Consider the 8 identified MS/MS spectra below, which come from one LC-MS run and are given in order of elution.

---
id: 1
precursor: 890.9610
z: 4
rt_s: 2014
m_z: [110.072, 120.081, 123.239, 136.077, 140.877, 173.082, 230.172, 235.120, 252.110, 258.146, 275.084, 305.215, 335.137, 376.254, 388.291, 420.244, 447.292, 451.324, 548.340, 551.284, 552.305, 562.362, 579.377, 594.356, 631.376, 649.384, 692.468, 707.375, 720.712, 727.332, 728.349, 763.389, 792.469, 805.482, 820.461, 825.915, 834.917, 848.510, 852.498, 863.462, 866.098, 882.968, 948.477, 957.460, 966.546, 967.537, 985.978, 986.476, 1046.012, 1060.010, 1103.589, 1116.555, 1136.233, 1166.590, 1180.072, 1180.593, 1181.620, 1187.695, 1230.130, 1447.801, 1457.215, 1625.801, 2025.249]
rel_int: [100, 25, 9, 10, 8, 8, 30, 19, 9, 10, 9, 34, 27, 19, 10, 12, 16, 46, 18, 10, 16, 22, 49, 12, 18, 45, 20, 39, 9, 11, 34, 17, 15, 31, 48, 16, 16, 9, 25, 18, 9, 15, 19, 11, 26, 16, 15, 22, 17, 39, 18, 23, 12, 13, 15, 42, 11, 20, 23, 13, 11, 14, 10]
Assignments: 451.32 [y1+]; 579.38 [y2+]; 692.47 [y3+]; 852.50 [y4+]; 966.55 [y5+]; 552.31 [y6++]; 376.25 [b1+]; 447.29 [b2+]; 548.34 [b3+]; 649.38 [b4+]; 985.98 [b16++]; 562.36 [y2-NH3+]; 631.38 [b4-H2O+]; 110.07 [imm. H]; 120.08 [imm. F]; 136.08 [imm. Y]; 305.22 [cleaved tag]; 986.48 [b16++ iso1]
Rank 1: (tmtpro)-AATTPTATYNSDRDNSFLQVHNC(cam)IQK(tmtpro)
Conf.: 0.90
Mass error: +4.9 ppm | Protein: Voltage-dependent calcium channel gamma-2 subunit (Cacng2, O88602) | Order not shown by the fragments: P5-S16, F17-V20

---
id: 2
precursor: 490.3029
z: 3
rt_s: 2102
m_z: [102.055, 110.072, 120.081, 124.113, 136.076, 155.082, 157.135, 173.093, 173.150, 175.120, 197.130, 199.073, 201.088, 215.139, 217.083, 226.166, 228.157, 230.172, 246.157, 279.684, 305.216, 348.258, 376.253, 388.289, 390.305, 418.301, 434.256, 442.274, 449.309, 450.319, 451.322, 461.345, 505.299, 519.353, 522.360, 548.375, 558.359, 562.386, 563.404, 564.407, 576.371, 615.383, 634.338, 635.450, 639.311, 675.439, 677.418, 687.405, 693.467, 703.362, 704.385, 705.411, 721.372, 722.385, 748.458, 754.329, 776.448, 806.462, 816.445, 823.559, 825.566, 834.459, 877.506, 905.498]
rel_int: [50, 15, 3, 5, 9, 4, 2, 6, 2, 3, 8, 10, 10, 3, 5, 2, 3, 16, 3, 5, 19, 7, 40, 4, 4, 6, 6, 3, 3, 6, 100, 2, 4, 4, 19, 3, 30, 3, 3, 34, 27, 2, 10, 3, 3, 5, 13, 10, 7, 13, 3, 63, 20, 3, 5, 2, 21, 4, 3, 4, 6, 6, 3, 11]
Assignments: 451.32 [y1+]; 226.17 [y1++]; 564.41 [y2+]; 376.25 [b1+]; 576.37 [b3+]; 705.41 [b4+]; 776.45 [b5+]; 905.50 [b6+]; 675.44 [y3-H2O+]; 558.36 [b3-H2O+]; 687.41 [b4-H2O+]; 348.26 [a1+]; 461.35 [a2+]; 548.38 [a3+]; 677.42 [a4+]; 748.46 [a5+]; 173.09 [EA-CO internal]; 199.07 [SE-H2O internal]; 201.09 [EA internal]; 217.08 [SE internal]; 102.06 [imm. E]; 305.22 [cleaved tag]
Rank 1: (tmtpro)-ALSEAELK(tmtpro)
Conf.: 0.98
Mass error: +5.1 ppm | Protein: PH and SEC7 domain-containing protein 1 (Psd, Q5DTT2) | Order not shown by the fragments: L2-S3

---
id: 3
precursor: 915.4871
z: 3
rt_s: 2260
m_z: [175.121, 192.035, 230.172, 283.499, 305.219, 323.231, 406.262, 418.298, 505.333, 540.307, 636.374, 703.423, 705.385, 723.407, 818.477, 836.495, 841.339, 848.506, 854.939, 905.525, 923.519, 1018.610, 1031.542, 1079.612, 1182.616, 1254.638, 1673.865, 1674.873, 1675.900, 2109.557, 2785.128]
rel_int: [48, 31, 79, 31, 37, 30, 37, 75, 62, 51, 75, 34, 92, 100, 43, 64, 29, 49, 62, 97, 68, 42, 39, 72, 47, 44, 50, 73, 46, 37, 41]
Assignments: 175.12 [y1+]; 1079.61 [y8+]; 540.31 [y8++]; 854.94 [y15++]; 406.26 [b1+]; 505.33 [b2+]; 636.37 [b3+]; 723.41 [b4+]; 836.50 [b5+]; 923.52 [b6+]; 705.39 [b4-H2O+]; 818.48 [b5-H2O+]; 905.53 [b6-H2O+]; 1018.61 [b7-H2O+]
Rank 1: (tmtpro)-TVMSLSLPSDGTGDSSPGSGK(tmtpro)R
Conf.: 0.90
Mass error: +3.2 ppm | Protein: G protein-regulated inducer of neurite outgrowth 3 (Gprin3, Q8BWS5) | Order not shown by the fragments: P8-D14, S15-K21

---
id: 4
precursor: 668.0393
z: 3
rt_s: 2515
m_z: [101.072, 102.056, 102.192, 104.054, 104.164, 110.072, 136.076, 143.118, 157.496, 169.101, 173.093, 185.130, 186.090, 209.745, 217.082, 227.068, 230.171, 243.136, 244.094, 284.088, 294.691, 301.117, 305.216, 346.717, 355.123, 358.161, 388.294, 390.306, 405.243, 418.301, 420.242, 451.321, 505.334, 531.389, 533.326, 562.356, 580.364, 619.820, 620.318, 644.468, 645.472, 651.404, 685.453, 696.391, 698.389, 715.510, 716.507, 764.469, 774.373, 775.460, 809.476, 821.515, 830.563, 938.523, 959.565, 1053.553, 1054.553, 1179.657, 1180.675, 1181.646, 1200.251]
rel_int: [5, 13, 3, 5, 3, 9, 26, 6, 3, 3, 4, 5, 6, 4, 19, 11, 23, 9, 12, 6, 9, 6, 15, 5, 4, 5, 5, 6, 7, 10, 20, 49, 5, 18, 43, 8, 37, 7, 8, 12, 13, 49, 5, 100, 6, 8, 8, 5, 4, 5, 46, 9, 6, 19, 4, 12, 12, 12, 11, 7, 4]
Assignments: 451.32 [y1+]; 580.36 [y2+]; 651.40 [y3+]; 821.52 [y5+]; 420.24 [b1+]; 533.33 [b2+]; 696.39 [b3+]; 809.48 [b4+]; 938.52 [b5+]; 1053.55 [b6+]; 562.36 [y2-H2O+]; 505.33 [a2+]; 185.13 [LA internal]; 243.14 [LE internal]; 244.09 [DQ internal]; 301.12 [DQG internal]; 358.16 [LED internal]; 101.07 [imm. Q]; 102.06 [imm. E]; 136.08 [imm. Y]; 305.22 [cleaved tag]; 1054.55 [b6+ iso1]
Rank 1: (tmtpro)-DLYLEDQGLAEK(tmtpro)
Conf.: 0.99
Mass error: +2.2 ppm | Protein: Microtubule-associated protein 1A (Map1a, Q9QYR6) | Order not shown by the fragments: G8-L9

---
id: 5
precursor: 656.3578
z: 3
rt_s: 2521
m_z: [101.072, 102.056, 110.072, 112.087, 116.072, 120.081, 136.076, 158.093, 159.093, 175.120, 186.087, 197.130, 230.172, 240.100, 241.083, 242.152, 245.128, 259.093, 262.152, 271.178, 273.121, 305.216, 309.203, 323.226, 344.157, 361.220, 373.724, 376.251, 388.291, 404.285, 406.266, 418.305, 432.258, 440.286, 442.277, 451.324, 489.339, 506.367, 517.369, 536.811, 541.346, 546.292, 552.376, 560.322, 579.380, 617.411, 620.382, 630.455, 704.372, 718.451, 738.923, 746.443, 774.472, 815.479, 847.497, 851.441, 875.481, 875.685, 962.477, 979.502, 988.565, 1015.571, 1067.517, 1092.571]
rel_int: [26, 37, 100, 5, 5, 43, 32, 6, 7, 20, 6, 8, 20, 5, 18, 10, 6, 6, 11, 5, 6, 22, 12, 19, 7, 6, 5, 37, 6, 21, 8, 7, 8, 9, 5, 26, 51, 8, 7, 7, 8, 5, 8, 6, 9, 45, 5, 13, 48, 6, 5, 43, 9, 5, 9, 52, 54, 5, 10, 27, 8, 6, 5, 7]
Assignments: 175.12 [y1+]; 262.15 [y2+]; 361.22 [y3+]; 432.26 [y4+]; 560.32 [y5+]; 704.37 [y7+]; 851.44 [y8+]; 979.50 [y9+]; 1092.57 [y10+]; 376.25 [b1+]; 489.34 [b2+]; 746.44 [b4+]; 875.48 [b5+]; 988.57 [b6+]; 158.09 [y1-NH3+]; 245.13 [y2-NH3+]; 962.48 [y9-NH3+]; 186.09 [GQ internal]; 241.08 [EE-H2O internal]; 242.15 [LQ internal]; 259.09 [EE internal]; 273.12 [SGQ internal]; 344.16 [SGQA internal]; 101.07 [imm. Q]; 102.06 [imm. E]; 112.09 [imm. R-NH3]; 120.08 [imm. F]; 305.22 [cleaved tag]
Rank 1: (tmtpro)-ALQEELQFSGQAVSR
Conf.: 0.99
Mass error: +3.6 ppm | Protein: Rho guanine nucleotide exchange factor 18 (Arhgef18, Q6P9R4) | Order not shown by the fragments: Q3-E4, S9-G10

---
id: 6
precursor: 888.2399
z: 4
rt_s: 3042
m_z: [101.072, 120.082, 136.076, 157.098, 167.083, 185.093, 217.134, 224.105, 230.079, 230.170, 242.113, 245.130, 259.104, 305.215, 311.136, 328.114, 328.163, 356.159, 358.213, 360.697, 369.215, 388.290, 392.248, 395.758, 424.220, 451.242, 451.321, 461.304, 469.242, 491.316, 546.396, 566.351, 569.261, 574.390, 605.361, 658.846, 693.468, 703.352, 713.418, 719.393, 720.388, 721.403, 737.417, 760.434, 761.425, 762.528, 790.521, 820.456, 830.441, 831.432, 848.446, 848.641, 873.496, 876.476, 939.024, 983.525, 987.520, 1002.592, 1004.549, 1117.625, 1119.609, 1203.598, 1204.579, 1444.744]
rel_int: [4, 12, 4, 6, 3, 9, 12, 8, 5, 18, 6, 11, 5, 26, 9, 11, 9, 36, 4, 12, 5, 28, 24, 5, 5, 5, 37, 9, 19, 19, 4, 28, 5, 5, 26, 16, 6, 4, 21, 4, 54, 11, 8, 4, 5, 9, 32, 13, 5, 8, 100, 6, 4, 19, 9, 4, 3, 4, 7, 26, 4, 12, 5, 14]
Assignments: 451.32 [y1+]; 566.35 [y2+]; 713.42 [y3+]; 876.48 [y4+]; 1004.55 [y5+]; 1117.63 [y6+]; 1444.74 [y9+]; 939.02 [y10++]; 392.25 [b1+]; 491.32 [b2+]; 605.36 [b3+]; 720.39 [b4+]; 848.45 [b5+]; 1203.60 [b9+]; 987.52 [y5-NH3+]; 830.44 [b5-H2O+]; 820.46 [a5+]; 157.10 [PS-CO internal]; 167.08 [PS-H2O internal]; 185.09 [PS internal]; 217.13 [PF-CO internal]; 224.11 [PSG-H2O internal]; 230.08 [ND internal]; 242.11 [PSG internal]; 245.13 [PF internal]; 259.10 [SGN internal]; 328.11 [PDD internal]; 356.16 [PSGN internal]; 358.21 [LPF internal]; 469.24 [PSGNL internal]; 546.40 [LK(tmtpro) internal]; 569.26 [PDDIQ internal]; 693.47 [FLK(tmtpro) internal]; 790.52 [PFLK(tmtpro) internal]; 1002.59 [PFLK(tmtpro)PD internal]; 101.07 [imm. Q]; 120.08 [imm. F]; 136.08 [imm. Y]; 305.22 [cleaved tag]
Rank 1: (tmtpro)-SVNDQPSGNLPFLK(tmtpro)PDDIQYFDK(tmtpro)
Conf.: 0.99
Mass error: +9.3 ppm | Protein: Splicing factor 3B subunit 1 (Sf3b1, Q99NB9) | Order not shown by the fragments: P6-N9, L10-L13, P15-D17

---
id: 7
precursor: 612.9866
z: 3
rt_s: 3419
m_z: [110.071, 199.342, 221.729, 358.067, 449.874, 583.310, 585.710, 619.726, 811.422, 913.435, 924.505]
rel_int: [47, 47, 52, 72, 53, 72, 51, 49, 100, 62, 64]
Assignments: 913.44 [y7+]; 583.31 [b2+]; 811.42 [b4+]; 924.51 [b5+]
Rank 1: (tmtpro)-YDVEIVEEYFAR
Conf.: 0.90
Mass error: +6.2 ppm | Protein: E3 ubiquitin-protein ligase UBR4 (Ubr4, A2AN08) | Order not shown by the fragments: Y1-D2, V3-E4, V6-R12

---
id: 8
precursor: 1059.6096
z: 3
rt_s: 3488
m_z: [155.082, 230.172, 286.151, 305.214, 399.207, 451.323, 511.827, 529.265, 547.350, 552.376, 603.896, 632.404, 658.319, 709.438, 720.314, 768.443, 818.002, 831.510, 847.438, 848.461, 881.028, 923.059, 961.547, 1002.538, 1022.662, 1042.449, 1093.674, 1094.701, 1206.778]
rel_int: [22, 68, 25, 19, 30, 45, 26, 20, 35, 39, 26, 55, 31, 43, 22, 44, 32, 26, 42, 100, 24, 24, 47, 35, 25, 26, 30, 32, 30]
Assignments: 451.32 [y1+]; 552.38 [y2+]; 768.44 [y4+]; 1002.54 [y6+]; 1022.66 [b4+]; 511.83 [b4++]; 1093.67 [b5+]; 547.35 [b5++]; 1206.78 [b6+]; 603.90 [b6++]; 632.40 [b7++]; 709.44 [b9++]; 831.51 [b11++]; 881.03 [b12++]; 923.06 [b13-NH3++]; 155.08 [GP internal]; 399.21 [PGPF internal]; 305.21 [cleaved tag]
Rank 1: (tmtpro)-K(tmtpro)DGLALGPGPFVTALEYATDTK(tmtpro)
Conf.: 0.99
Mass error: +3.7 ppm | Protein: Haloacid dehalogenase-like hydrolase domain-containing protein 2 (Hdhd2, Q3UGR5) | Order not shown by the fragments: K1-L4, P8-G9, P10-F11, T13-E16, Y17-A18, T19-D20

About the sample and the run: The sample is from Mus musculus. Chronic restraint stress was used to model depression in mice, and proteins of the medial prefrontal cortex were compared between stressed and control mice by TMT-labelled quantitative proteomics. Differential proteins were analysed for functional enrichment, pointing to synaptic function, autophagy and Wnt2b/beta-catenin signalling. Sample details: material: medial prefrontal cortex. Protease used: trypsin. The measurements were made on Orbitrap Fusion Lumos.